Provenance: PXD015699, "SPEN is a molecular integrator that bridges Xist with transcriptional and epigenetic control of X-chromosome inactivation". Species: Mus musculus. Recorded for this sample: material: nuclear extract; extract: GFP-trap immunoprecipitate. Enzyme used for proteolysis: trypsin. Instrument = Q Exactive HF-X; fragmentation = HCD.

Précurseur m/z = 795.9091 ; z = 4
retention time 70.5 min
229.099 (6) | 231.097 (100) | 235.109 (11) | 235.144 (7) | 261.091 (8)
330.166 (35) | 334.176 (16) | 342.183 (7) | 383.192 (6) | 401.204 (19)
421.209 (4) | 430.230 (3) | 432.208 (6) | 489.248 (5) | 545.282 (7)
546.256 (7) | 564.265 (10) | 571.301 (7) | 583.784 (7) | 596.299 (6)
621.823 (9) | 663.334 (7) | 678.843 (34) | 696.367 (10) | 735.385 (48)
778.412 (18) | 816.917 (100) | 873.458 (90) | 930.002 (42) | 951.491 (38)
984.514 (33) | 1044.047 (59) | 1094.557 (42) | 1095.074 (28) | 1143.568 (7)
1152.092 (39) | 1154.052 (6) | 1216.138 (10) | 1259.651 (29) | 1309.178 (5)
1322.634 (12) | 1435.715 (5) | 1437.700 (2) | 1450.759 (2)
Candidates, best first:
1. TEVAYVSKDTPMLLYLNTHTALEQMRR | 0.99
PTMs: none; Molecular formula: C139H226N38O43S2; Monoisotopic mass: 3179.6107 Da; Organism: Mus musculus; Order not fixed by the main ion series: T1-E2, D9-T10, H19-R27
Fragment matches:
571.301 → y9++
621.823 → y10++
678.843 → y11++
735.385 → y12++
816.917 → y13++
873.458 → y14++
930.002 → y15++
1044.047 → y17++
696.367 → y17+++
1152.092 → y19++
1216.138 → y20++
1259.651 → y21++
1309.178 → y22++
231.097 → b2
330.166 → b3
401.204 → b4
564.265 → b5
663.334 → b6
596.299 → b11++
1322.634 → b12
1435.715 → b13
1143.568 → y19-NH3++
383.192 → b4-H2O
546.256 → b5-H2O
229.099 → internal-PM
235.109 → internal-AY
334.176 → internal-VAY
342.183 → internal-PML
421.209 → internal-AYVS
430.230 → internal-VSKD
432.208 → internal-SKDT